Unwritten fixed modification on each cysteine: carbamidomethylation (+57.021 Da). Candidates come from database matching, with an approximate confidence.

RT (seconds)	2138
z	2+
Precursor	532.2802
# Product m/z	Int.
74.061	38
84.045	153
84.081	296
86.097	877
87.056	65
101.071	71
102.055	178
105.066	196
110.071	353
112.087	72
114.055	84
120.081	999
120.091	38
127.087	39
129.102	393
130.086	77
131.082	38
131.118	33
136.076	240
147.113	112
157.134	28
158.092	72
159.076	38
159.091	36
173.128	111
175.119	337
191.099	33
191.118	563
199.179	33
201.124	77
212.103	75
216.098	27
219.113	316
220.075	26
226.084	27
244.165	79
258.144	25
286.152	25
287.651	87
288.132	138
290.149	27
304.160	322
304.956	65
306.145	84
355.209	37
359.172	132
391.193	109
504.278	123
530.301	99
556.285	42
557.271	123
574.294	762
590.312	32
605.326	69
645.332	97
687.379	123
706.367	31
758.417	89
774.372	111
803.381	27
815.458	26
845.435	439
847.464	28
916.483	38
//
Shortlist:
- FASAIPNTSR - 0.99
Monoisotopic mass: 1062.5458 Da
Precursor mass error: +0.0 ppm
Share of listed intensity explained: 54%
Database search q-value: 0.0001
Protein's organism: Dreissena polymorpha
Measured neutral mass: 1062.546 Da
Residues whose order the peaks leave open: P6-S9
Fragment assignments:
imm T: 74.06
imm L/I: 86.10
imm N: 87.06
imm R-NH3: 112.09
imm F: 120.08
int(AS-CO): 131.08
y1-NH3+: 158.09
int(AS): 159.08
y1+: 175.12
a2+: 191.12
int(PN): 212.10
int(NT): 216.10
b2+: 219.11
y5++: 287.65
b3-H2O+: 288.13
b3+: 306.15
b4-H2O+: 359.17
y5-H2O+: 556.29
y5-NH3+: 557.27
y5+: 574.29
y6+: 687.38
y7+: 758.42
y9+: 916.48

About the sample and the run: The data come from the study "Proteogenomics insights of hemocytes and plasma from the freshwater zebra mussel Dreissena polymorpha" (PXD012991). The sample was obtained from Dreissena polymorpha. The proteins underwent trypsin digestion. Acquired on Q Exactive.